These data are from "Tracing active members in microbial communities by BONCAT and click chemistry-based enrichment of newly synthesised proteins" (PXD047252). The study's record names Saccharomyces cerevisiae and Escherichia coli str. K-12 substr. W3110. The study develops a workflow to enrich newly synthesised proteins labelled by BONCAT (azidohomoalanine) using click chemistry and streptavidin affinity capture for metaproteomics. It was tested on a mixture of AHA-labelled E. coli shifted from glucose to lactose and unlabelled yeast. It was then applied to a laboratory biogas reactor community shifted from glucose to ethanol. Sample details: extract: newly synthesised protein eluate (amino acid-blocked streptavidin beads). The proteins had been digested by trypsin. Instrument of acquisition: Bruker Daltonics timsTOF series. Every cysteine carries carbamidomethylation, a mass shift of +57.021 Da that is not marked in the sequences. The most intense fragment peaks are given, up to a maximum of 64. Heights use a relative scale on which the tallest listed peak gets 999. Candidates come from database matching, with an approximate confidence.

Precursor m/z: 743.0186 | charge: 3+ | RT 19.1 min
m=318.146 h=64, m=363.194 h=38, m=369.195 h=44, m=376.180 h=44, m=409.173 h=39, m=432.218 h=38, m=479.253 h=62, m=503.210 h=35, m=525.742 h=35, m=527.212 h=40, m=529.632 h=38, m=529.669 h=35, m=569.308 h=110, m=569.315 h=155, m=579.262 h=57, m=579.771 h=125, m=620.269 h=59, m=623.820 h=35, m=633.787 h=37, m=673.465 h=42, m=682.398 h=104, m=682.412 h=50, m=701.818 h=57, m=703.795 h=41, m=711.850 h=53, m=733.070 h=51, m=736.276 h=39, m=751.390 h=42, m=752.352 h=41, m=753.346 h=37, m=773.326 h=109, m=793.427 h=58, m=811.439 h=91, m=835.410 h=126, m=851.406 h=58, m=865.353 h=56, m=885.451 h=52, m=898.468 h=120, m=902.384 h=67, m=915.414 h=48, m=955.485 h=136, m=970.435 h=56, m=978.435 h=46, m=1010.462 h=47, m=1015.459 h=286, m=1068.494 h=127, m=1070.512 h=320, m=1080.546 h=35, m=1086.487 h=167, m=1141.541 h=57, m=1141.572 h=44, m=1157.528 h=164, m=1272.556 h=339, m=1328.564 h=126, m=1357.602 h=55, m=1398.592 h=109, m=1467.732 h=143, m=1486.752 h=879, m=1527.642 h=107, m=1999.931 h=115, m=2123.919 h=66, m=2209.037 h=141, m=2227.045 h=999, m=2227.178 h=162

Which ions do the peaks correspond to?
369.195 is y3 +HGR, 569.315 is y5 +SL, 682.398 is y6 +I, 811.439 is y7 +E, 898.468 is y8 +S, 955.485 is y9 +G, 1070.512 is y10 +D, 1141.572 is y11 +A, 885.451 is y16²⁺, 1999.931 is y18 +DD, 376.180 is b6²⁺, 1015.459 is b8 +YT, 1086.487 is b9 +A, 1157.528 is b10 +A, 579.262 is b10²⁺, 1272.556 is b11 +D, 773.326 is b14²⁺ +GSE, 793.427 is y7-H2O, 1068.494 is b9-H2O, 1398.592 is b13-H2O, 1527.642 is b14-H2O, 2227.045 is p

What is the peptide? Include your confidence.
1. LNDDRHYTAADGSEISLHGR, probability 0.99